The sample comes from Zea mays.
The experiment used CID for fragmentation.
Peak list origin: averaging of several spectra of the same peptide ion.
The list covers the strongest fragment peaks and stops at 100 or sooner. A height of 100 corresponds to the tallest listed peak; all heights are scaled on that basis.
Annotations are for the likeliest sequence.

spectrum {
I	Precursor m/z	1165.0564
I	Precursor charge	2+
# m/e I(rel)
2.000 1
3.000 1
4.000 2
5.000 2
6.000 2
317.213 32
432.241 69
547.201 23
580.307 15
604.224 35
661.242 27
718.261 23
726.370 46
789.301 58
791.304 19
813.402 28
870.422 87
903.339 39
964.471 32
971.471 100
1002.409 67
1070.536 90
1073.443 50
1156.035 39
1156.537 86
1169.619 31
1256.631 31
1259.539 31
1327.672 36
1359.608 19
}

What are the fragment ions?
317.213: y_3, 432.241: y_4, 547.201: b_8, 604.224: b_9, 661.242: b_10, 718.261: b_11, 726.370: y_6, 789.301: b_12, 813.402: y_7, 870.422: y_8, 903.339: b_13, 971.471: y_9, 1002.409: b_14, 1070.536: y_10, 1073.443: b_15, 1156.035: prec-H2O²⁺, 1156.537: prec-NH3²⁺, 1256.631: y_12, 1259.539: b_17, 1327.672: y_13

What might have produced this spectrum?
1. SGGGGSSGGGGANVASVVTGSFFN(deam)GIK (99%)